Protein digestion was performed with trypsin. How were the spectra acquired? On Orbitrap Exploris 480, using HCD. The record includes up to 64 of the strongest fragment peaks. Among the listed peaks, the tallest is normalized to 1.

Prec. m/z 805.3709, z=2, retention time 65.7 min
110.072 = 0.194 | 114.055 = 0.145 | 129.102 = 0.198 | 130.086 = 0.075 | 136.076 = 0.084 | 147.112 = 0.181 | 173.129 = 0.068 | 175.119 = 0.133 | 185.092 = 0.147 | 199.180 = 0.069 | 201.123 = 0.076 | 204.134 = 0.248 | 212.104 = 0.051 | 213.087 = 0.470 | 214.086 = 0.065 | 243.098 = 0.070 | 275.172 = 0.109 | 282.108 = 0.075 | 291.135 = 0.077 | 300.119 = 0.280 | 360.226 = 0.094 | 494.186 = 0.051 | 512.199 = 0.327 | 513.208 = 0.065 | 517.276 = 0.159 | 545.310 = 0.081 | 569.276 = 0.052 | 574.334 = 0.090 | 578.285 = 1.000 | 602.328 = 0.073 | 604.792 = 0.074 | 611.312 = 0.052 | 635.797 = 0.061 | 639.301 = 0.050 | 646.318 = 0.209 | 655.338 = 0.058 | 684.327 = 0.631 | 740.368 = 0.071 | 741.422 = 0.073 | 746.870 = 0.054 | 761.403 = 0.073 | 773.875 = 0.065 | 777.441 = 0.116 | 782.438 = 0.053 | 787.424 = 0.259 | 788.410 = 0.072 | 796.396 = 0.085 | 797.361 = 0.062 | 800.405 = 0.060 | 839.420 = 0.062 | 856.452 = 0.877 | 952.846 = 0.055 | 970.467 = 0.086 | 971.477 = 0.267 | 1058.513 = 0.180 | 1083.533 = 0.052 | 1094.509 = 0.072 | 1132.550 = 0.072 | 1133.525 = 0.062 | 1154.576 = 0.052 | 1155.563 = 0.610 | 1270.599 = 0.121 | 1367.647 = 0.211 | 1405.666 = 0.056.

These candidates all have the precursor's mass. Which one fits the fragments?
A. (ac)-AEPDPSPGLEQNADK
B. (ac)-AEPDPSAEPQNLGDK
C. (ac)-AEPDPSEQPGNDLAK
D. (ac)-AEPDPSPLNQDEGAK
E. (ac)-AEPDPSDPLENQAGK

Answer: E

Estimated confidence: 99%
Fragment assignments:
114.055: b1
129.102: y1-18
130.086: y1-17
147.112: y1
185.092: int PS
204.134: y2
213.087: int PD
243.098: b2
275.172: y3
282.108: int DPS-18
300.119: int DPS
512.199: int PDPSD
517.276: y5
569.276: y11-18^2
578.285: y11^2
635.797: y12^2
639.301: int PSDPLE
646.318: y6
684.327: y13^2
839.420: y8-17
856.452: y8
971.477: y9
1058.513: y10
1155.563: y11
1270.599: y12
1367.647: y13